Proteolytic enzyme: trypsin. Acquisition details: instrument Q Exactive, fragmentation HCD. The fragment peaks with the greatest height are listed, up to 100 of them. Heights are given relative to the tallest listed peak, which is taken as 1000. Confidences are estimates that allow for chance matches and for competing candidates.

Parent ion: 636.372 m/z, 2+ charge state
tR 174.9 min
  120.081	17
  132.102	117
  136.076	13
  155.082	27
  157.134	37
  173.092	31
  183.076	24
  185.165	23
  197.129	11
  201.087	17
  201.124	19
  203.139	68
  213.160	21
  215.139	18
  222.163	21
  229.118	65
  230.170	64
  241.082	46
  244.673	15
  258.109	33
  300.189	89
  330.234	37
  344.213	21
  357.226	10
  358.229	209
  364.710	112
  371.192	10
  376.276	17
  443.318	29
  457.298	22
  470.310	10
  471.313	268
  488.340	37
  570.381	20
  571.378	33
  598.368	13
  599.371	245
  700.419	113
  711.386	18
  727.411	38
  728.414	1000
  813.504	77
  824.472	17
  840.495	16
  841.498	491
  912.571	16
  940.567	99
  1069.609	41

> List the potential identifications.
[TMT6plex]-QIQELVEAI
Probability correct: 0.99

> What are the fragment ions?
132.102 = y_1, 173.092 = internal EA-CO, 183.076 = internal EA-H2O, 185.165 = internal LV-CO, 201.087 = internal EA, 201.124 = internal VE-CO, 203.139 = y_2, 213.160 = internal LV, 229.118 = internal VE, 230.170 = cleaved tag, 258.109 = internal QE, 330.234 = a_1, 358.229 = b_1, 371.192 = internal IQE, 443.318 = a_2, 471.313 = b_2, 571.378 = a_3, 599.371 = b_3, 700.419 = a_4, 711.386 = b_4-NH3, 728.414 = b_4, 813.504 = a_5, 824.472 = b_5-NH3, 841.498 = b_5, 912.571 = a_6, 940.567 = b_6, 1069.609 = b_7